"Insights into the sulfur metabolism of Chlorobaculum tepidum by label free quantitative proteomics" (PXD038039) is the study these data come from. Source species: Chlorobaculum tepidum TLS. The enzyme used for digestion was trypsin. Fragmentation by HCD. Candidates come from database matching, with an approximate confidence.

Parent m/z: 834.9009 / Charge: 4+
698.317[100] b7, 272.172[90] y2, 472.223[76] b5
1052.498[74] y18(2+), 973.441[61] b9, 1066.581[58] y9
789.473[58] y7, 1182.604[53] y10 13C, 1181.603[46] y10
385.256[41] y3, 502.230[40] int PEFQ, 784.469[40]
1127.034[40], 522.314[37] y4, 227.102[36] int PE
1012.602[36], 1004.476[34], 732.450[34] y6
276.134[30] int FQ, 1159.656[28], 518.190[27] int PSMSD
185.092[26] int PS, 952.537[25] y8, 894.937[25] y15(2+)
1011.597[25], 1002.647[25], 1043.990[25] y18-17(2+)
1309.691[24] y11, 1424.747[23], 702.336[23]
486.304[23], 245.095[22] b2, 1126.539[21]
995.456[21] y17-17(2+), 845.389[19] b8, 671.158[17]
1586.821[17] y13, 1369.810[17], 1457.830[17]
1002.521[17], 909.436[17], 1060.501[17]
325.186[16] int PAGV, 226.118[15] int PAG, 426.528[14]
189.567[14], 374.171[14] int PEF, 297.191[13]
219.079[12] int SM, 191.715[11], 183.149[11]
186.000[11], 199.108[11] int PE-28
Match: M[+15.9949]PAGVPEFQIFPSMSDYNKDNYGPIHIPR (almost certain, 99%)
Molecular formula: C151H222N38O44S2 | Monoisotopic mass: 3335.5744 Da | Mass error: +0.0 ppm | Cleavages seen: 17 of 28 | Measured neutral mass: 3335.574 Da